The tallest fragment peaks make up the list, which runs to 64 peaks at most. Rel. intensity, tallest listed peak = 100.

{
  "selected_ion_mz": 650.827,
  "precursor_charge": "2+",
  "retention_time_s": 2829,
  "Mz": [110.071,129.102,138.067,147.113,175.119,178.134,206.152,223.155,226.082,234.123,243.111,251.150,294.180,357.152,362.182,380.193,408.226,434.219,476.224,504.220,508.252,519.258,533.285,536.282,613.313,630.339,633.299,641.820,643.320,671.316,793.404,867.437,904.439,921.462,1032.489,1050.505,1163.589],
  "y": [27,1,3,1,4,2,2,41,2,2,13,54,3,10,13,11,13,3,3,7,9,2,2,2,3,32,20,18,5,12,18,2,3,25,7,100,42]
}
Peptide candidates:
1) HLEQYPVQMR	99%
Modifications: none | Intensity explained: 84% | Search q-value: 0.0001 | Residues whose order the peaks leave open: Q8-M9
Interpreted peaks: H immonium 110.071; y1 175.119; a2 223.155; b2 251.150; b3-H2O 362.182; b3 380.193; y3 434.219; b4 508.252; y4 533.285; y5-NH3 613.313; y5 630.339; parent-H2O(2+) 641.820; a5 643.320; b5 671.316; y6 793.404; b7 867.437; y7-NH3 904.439; y7 921.462; y8-H2O 1032.489; y8 1050.505; y9 1163.589

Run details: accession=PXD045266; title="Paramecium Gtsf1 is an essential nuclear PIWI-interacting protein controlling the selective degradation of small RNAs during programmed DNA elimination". The sample under study is from Paramecium triaurelia. The protein sample was treated with trypsin for digestion. The data come from LTQ Orbitrap Elite.